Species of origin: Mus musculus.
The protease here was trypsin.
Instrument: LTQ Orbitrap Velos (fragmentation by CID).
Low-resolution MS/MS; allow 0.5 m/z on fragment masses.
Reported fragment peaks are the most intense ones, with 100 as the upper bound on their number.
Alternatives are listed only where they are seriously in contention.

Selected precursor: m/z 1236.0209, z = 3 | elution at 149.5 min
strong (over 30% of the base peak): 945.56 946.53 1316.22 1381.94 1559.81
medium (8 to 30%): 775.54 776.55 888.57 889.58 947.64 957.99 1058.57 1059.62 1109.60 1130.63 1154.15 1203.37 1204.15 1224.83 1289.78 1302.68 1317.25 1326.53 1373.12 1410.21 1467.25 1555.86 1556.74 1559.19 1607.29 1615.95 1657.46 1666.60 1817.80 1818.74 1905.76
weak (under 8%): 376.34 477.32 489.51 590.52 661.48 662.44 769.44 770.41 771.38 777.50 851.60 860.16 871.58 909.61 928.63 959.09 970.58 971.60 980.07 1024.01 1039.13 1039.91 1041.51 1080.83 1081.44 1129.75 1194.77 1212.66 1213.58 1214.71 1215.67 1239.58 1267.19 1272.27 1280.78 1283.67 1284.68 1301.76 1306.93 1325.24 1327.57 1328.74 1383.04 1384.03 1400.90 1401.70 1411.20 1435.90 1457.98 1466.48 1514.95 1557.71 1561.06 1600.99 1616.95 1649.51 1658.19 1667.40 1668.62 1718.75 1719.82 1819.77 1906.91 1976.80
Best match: [+229.1629]-SGDAPLTVNELGTAYVSATTGAVATALGLNALTK[+229.1629], probability 99%
Modified residues: a TMT 6/10/11-plex tag on the N-terminus and a TMT 6/10/11-plex tag on K34 | Calculated mass: 3705.0242 Da | Mass error: +4.5 ppm | Species: Mus musculus | Neutral mass: 3705.041 Da | Order not fixed by the main ion series: S1-L6, T7-V8, N9-E10, G12-A14, S17-T19, T20-A22, A24-T25
Ion assignments:
376.34	y1
477.32	y2
590.52	y3
661.48	y4
775.54	y5
888.57	y6
945.56	y7
1058.57	y8
1129.75	y9
1301.76	y11
1400.90	y12
770.41	b6
970.58	b8
1213.58	b10
1326.53	b11
1555.86	b14
1718.75	b15
1817.80	b16
1039.13	b19++
1203.37	b23++
1410.21	b28++
1559.19	b31++
928.63	y7-NH3
1212.66	y10-H2O
1302.68	y25-H2O++
662.44	y4 isotope
771.38	b6 isotope
776.55	y5 isotope
889.58	y6 isotope
946.53	y7 isotope
1214.71	b10 isotope
1327.57	b11 isotope